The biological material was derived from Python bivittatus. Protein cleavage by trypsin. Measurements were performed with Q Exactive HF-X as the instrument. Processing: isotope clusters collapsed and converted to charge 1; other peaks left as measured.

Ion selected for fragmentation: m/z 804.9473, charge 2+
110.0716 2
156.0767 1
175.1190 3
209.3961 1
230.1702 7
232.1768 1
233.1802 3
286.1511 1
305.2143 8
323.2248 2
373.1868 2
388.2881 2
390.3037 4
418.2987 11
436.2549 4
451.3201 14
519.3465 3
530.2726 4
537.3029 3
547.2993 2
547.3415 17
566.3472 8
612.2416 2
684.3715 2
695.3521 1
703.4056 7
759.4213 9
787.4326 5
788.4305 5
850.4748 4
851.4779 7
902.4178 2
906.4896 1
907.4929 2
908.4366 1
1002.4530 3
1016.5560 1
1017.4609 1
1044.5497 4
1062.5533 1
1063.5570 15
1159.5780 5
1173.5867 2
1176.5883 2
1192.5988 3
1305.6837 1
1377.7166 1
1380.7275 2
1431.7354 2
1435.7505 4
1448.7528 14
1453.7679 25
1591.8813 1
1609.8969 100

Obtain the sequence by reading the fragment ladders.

Precursor (2+) at m/z 804.9473: neutral mass 1607.880 Da.

For the y series, read from the C-terminus and start from water plus a proton (19.018):
y1 451.3201: +432.3023 = K(+304.21)
y2 566.3472: +115.0271 = D
y3 703.4056: +137.0584 = H
y4 850.4748: +147.0692 = F
y6 1062.5533: +212.0785 = a gap (could be D + P, in either order)
How far from the last y ion to MH+? 546.33 = a gap (could be E + L/I, after taking off the terminal +304.21, in either order)

b series (read from the N-terminus; start 1.007, a proton):
b1 418.2987: +417.2914 = L/I with the terminal +304.21
b2 547.3415: +129.0428 = E
b4 759.4213: +212.0798 = a gap (could be D + P, in either order)
b5 906.4896: +147.0683 = F
Beyond the last b ion, up to the whole peptide (MH+, less water): 684.39 = an unresolved gap

These steps get as far as [+304.2071]-LE(212.0798 Da)FHDK[+304.2071], leaving the gaps open. Read L as L or I.

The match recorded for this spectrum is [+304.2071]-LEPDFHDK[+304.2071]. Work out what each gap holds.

PD weighs 212.080, for the gap of 212.0798.
Total: 1607.880 Da calculated, 1607.880 Da from the precursor.

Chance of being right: 99%
Annotated peaks: H immonium = 110.0716 | tag ion = 305.2143 | a1 = 390.3037 | b1 = 418.2987 | y1 = 451.3201 | a2 = 519.3465 | b2 = 547.3415 | y2 = 566.3472 | PDFHD internal = 612.2416 | y3 = 703.4056 | b4 = 759.4213 | y4 = 850.4748 | b5 = 906.4896 | y6-H2O = 1044.5497 | y6 = 1062.5533 | y7-H2O = 1173.5867